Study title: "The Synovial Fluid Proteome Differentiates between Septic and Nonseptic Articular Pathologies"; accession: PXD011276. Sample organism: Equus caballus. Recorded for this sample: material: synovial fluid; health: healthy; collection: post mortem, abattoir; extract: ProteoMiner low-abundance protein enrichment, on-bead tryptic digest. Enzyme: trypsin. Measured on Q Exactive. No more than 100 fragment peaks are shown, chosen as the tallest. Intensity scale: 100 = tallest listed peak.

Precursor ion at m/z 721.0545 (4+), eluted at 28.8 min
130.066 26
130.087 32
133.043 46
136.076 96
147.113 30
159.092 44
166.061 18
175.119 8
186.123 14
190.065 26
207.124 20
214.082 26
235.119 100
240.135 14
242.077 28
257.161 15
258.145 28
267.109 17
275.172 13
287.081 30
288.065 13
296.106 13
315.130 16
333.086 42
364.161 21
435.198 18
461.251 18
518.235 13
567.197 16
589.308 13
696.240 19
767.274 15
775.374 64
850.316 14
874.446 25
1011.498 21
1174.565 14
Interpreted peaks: 147.113 (y1 +K) | 275.172 (y2 +Q) | 461.251 (y3 +W) | 589.308 (y4 +Q) | 775.374 (y6 +GE) | 874.446 (y7 +V) | 1011.498 (y8 +H) | 1174.565 (y9 +Y) | 333.086 (b2 +[Carbamidomethyl]-C[Carbamidomethyl]D) | 567.197 (b4 +PH) | 696.240 (b5 +E) | 767.274 (b6 +A) | 130.087 (y1-NH3) | 257.161 (y2-H2O) | 258.145 (y2-NH3) | 850.316 (b7-H2O) | 190.065 (a1) | 186.123 (int(GK)) | 207.124 (int(PH-CO)) | 235.119 (int(PH)) | 267.109 (int(HE)) | 315.130 (int(GEQ)) | 364.161 (int(PHE)) | 435.198 (int(PHEA)) | 133.043 (immonium C(cam)) | 136.076 (immonium Y) | 159.092 (immonium W)
Plausible peptides: {"[Carbamidomethyl]-C[Carbamidomethyl]DPHEATC[Carbamidomethyl]YDDGKTYHVGEQWQK": "75%"}